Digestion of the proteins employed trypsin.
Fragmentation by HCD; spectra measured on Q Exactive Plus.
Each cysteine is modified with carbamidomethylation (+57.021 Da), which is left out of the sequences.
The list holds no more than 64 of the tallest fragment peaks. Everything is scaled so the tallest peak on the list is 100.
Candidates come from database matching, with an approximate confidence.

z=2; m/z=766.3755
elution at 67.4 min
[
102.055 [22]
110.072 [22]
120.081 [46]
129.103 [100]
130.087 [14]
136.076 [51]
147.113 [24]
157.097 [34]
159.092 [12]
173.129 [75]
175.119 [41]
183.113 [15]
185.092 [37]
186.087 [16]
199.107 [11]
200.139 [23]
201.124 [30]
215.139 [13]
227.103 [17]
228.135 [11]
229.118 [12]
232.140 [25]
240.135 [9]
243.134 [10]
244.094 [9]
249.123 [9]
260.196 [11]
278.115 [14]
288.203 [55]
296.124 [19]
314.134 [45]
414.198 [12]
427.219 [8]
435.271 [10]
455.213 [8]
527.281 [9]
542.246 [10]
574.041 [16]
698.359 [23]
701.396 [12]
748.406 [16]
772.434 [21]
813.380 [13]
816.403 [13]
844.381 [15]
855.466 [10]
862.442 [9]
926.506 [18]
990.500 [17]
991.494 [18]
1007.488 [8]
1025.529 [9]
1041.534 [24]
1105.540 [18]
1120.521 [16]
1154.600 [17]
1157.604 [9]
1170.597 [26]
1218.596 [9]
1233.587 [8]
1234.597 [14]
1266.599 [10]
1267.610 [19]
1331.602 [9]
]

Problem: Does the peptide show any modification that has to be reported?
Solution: Yes, the following: oxidation on M7.

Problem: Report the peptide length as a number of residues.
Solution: 14 amino acid residues.

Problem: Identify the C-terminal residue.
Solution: R = arginine.

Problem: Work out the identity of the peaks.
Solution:
y1 +R	175.12
y2 +I	288.20
y6	701.40
y7 +A	772.43
y9 +AM[Oxidation]	990.50
y10 +D	1105.54
b2 +SP	185.09
b3 +E	314.13
b4 +L	427.22
b5 +D	542.25
y8-CH4SO	855.47
y9-CH4SO	926.51
y10-CH4SO	1041.53
b3-H2O	296.12
a2	157.10
internal-ALND	414.20
internal-PELD	455.21
imm. E	102.06

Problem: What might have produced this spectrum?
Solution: SPELDAM[Oxidation]AALNDIR - firm, 99%

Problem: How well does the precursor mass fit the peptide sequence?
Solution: Using the theoretical m/z of 766.3747, one obtains an error of +1.1 ppm.

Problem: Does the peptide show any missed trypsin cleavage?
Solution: No, none.

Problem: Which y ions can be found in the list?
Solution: y1, y2, y6, y7, y9 and y10.